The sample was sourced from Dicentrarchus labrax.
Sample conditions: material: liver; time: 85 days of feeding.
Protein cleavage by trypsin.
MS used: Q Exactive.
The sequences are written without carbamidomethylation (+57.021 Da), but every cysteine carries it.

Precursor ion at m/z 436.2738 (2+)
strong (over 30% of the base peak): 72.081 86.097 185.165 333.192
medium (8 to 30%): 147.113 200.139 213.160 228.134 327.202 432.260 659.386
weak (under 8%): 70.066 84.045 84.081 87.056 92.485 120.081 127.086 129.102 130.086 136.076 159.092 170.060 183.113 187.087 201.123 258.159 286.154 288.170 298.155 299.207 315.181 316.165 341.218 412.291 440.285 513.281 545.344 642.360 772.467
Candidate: VLNIVWK (confidence 0.99)
Molecular formula: C43H70N10O9
Calculated monoisotopic mass: 870.5327 Da
Explained intensity: 94%
Bond coverage: 6 of 6
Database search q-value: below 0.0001
Protein: Uncharacterized protein (slc25a1b, A0A8P4GNK8)
Protein positions: 335-341
Protein's organism: Dicentrarchus labrax
Order not shown by the fragments: none
Peak assignments:
72.081  imm. V
84.081  imm. K-NH3
86.097  imm. L/I
87.056  imm. N
129.102  y1-H2O
130.086  y1-NH3
147.113  y1
159.092  imm. W
185.165  a2
200.139  internal LN-CO
213.160  b2
228.134  internal LN
258.159  internal VW-CO
286.154  internal VW
299.207  a3
315.181  y2-H2O
316.165  y2-NH3
327.202  b3
333.192  y2
341.218  internal LNI
412.291  a4
432.260  y3
440.285  b4
513.281  internal NIVW
545.344  y4
642.360  y5-NH3
659.386  y5
772.467  y6